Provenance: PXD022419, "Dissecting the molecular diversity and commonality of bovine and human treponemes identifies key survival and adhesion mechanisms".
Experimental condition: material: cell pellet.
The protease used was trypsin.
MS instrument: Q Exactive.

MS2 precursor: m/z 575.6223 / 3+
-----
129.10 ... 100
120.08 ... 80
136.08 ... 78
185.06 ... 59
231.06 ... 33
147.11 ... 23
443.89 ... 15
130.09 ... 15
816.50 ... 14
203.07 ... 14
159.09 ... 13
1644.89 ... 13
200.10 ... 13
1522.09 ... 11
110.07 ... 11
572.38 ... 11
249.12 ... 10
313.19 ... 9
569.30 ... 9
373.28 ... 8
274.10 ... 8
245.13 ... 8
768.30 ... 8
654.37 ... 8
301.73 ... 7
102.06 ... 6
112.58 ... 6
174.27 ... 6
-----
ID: DDDGTKYNPFAQLLK
Assignment confidence: probable
Runners-up: none found
PTMs: none
Bonds covered: 5 of 14
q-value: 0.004
Neutral mass: 1723.845 Da
Peak labels: 120.08 is immonium F; 129.10 is y1-H2O; 130.09 is y1-NH3; 136.08 is immonium Y; 147.11 is y1; 200.10 is int. AQ; 203.07 is a2; 231.06 is b2; 245.13 is int. PF; 274.10 is int. DGT; 313.19 is int. AQL; 373.28 is y3; 572.38 is y5; 816.50 is y7